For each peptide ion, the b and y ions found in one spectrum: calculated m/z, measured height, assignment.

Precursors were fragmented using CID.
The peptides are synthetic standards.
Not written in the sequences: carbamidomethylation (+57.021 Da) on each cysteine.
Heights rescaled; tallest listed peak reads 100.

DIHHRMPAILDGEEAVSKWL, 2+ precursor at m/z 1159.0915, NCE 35
366.177 2 b3+
446.276 2 y3+
503.236 2 b4+
533.308 6 y4+
567.277 1 y10++
592.821 1 b10++
632.377 2 y5+
650.335 6 b11++
659.337 9 b5+
680.361 1 y12++
703.414 4 y6+
743.367 4 b13++
764.406 1 y14++
790.378 11 b6+
807.888 12 b14++
829.927 2 y15++
832.456 4 y7+
843.407 25 b15++
887.430 13 b7+
892.941 21 b16++
907.977 2 y16++
936.457 9 b17++
958.468 6 b8+
961.499 2 y8+
976.507 14 y17++
1000.505 51 b18++
1018.520 52 y9+
1045.036 14 y18++
1071.552 21 b9+
1093.544 34 b19++
1101.578 56 y19++
1133.547 7 y10+
1184.636 13 b10+
1246.631 5 y11+
1299.663 100 b11+
1356.684 2 b12+
1359.715 3 y12+
1430.753 1 y13+
1485.727 9 b13+
1527.805 8 y14+
1614.769 7 b14+
1658.846 4 y15+
1685.806 4 b15+
1784.875 13 b16+
1814.947 3 y16+
1871.907 1 b17+
1952.006 1 y17+
2000.002 1 b18+

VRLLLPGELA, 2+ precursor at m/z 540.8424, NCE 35
203.139 9 y2+
256.177 1 b2+
298.218 1 b5++
332.182 1 y3+
346.745 1 b6++
369.261 1 b3+
375.255 2 b7++
389.203 1 y4+
439.777 17 b8++
482.345 22 b4+
486.256 61 y5+
491.308 2 y9++
496.319 100 b9++
595.429 84 b5+
599.340 11 y6+
692.482 1 b6+
712.424 1 y7+
749.503 1 b7+
825.508 1 y8+
878.546 32 b8+
991.630 1 b9+

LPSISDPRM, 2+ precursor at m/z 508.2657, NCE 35
150.058 1 y1+
211.144 3 b2+
298.176 3 b3+
303.139 1 y5++
306.159 1 y2+
403.197 100 y7++
403.212 100 y3+
411.260 4 b4+
433.740 8 b8++
451.724 19 y8++
498.292 1 b5+
518.239 1 y4+
605.271 8 y5+
613.319 65 b6+
710.372 1 b7+
718.355 2 y6+
805.387 7 y7+
866.473 9 b8+
902.440 1 y8+

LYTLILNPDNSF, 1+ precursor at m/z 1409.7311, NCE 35
482.188 1 y4+
491.286 8 b4+
579.241 75 y5+
604.370 24 b5+
693.284 87 y6+
717.455 24 b6+
806.368 40 y7+
831.497 74 b7+
919.452 15 y8+
928.550 5 b8+
1032.536 10 y9+
1043.577 10 b9+
1133.584 15 y10+
1157.620 24 b10+
1244.652 100 b11+
1296.647 1 y11+